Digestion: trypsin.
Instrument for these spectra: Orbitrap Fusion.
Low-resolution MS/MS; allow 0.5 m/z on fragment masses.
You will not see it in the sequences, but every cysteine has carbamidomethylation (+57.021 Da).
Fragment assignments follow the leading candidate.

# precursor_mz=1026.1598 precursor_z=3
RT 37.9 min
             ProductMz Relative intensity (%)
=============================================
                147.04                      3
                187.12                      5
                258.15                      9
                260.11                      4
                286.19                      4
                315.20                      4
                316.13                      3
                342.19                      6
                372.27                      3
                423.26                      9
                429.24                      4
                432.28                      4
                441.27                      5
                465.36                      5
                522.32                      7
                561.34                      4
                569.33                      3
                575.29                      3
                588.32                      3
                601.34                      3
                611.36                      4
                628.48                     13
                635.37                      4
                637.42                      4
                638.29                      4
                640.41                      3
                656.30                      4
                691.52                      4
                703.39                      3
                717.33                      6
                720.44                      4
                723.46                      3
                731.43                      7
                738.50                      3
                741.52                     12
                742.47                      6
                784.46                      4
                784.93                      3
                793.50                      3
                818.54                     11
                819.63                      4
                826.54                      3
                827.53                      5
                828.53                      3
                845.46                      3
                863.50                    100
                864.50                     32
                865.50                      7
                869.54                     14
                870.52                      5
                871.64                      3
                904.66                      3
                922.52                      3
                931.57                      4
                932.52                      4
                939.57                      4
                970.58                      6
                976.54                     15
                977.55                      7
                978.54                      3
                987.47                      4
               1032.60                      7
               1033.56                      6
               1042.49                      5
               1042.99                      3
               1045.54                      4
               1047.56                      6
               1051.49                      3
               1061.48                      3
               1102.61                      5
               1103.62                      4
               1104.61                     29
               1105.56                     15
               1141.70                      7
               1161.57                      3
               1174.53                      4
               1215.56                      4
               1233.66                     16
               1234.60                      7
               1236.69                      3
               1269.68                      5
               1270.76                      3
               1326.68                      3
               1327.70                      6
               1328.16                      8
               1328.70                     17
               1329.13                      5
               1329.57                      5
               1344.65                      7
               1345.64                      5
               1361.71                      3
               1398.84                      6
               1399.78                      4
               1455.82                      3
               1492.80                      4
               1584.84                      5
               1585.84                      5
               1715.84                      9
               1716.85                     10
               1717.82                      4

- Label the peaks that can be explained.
  y3 +FEK = 423.26 | y4 +V = 522.32 | y5 +D = 637.42 | y7 +PE = 863.50 | y7++ = 432.28 | y8 +I = 976.54 | y9 +A = 1047.56 | y10 +G = 1104.61 | y11 +E = 1233.66 | y12 +Q = 1361.71 | y13 +M = 1492.80 | b4 = 465.36 | b5 +Y = 628.48 | b6 +I = 741.52 | b7 +Q = 869.54 | b8 +T = 970.58 | b10 +GN = 1141.70 | b11 +Q = 1269.68 | b11++ = 635.37 | b12 +E = 1398.84 | b13 +G = 1455.82 | b14 +E = 1584.84 | b15 +M = 1715.84 | b16++ +Q = 922.52 | b24++ = 1327.70 | y2-H2O = 258.15 | y7-H2O = 845.46 | y12-NH3 = 1344.65 | b6-H2O = 723.46 | a2 = 187.12 | b6 13C = 742.47 | y7 13C = 864.50 | b7 13C = 870.52 | y8 13C = 977.55 | y10 13C = 1105.56 | y11 13C = 1234.60 | b11 13C = 1270.76 | y12-NH3 13C = 1345.64 | b12 13C = 1399.78 | b14 13C = 1585.84 | b15 13C = 1716.85

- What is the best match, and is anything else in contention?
  TILHYIQTGNQEGEMQEGAIPEDVFEK - 0.99

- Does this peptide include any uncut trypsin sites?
  No, none.

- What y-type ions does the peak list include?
  y3, y4, y5, y7, y8, y9, y10, y11, y12 and y13.